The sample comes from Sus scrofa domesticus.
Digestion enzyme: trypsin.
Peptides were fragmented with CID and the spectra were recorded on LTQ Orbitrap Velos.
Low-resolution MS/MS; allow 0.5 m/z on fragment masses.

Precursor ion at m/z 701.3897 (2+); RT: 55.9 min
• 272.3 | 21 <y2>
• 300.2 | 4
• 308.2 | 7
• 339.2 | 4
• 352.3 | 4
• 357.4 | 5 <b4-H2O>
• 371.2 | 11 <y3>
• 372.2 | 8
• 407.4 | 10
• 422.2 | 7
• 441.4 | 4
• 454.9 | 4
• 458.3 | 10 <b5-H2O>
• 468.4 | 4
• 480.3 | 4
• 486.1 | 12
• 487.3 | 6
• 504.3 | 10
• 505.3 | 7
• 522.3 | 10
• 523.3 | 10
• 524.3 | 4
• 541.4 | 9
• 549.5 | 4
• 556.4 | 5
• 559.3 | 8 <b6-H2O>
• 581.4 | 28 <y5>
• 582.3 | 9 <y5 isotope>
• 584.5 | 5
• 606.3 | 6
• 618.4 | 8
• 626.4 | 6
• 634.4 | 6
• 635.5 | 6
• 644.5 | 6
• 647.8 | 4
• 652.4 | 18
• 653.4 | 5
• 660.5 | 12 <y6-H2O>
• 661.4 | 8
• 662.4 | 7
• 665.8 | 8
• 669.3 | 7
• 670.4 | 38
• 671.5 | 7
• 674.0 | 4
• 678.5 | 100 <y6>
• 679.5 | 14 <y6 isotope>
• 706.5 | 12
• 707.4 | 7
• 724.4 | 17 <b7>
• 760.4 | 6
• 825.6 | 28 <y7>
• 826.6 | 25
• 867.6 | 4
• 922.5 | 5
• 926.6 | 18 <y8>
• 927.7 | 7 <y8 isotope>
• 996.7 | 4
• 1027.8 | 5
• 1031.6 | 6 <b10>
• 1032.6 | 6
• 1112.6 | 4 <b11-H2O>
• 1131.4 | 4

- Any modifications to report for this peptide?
  No modification to report.

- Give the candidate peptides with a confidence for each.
  ATTTTTFPPLVPR [0.99]

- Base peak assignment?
  m/z 678.5: y6, the last 6 residues (PPLVPR), charge 1+.